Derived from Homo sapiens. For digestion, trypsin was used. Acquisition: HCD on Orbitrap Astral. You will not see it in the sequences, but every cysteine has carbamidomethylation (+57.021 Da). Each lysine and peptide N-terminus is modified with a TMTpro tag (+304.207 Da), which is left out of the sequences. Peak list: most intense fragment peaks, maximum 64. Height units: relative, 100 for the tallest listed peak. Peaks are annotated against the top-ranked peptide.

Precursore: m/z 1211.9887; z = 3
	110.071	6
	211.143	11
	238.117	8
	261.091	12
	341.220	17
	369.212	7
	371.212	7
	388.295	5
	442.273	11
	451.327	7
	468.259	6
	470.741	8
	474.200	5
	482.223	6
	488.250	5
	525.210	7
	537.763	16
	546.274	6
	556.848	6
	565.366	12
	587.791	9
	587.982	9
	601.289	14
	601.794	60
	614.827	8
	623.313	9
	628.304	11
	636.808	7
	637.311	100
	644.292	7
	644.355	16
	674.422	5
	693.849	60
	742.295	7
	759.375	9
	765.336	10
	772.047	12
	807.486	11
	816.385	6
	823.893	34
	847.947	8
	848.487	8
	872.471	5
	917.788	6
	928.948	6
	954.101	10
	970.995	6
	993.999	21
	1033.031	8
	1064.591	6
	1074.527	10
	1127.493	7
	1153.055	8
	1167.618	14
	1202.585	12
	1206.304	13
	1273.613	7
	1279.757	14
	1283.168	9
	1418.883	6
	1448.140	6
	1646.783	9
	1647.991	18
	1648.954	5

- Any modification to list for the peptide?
  No, there is none to report.

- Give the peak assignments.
  451.327 is y1, 565.366 is y2, 807.486 is y4, 1279.757 is y8, 442.273 is b1, 371.212 is b4++, 872.471 is b5, 1074.527 is b7, 537.763 is b7++, 1202.585 is b8, 601.794 is b8++, 1273.613 is b9, 637.311 is b9++, 693.849 is b10++, 759.375 is b11++, 1646.783 is b12, 823.893 is b12++, 993.999 is b15++, 1283.168 is b21++, 628.304 is b9-H2O++, 928.948 is b14-NH3++, 1206.304 is p-NH3+++, 211.143 is internal LP, 261.091 is internal ME, 341.220 is internal LNL, 369.212 is internal LPTG, 110.071 is H immonium

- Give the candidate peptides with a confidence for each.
  1) HLEGMSDQAIMELNLPTGIPIVYELNK | confident, 99%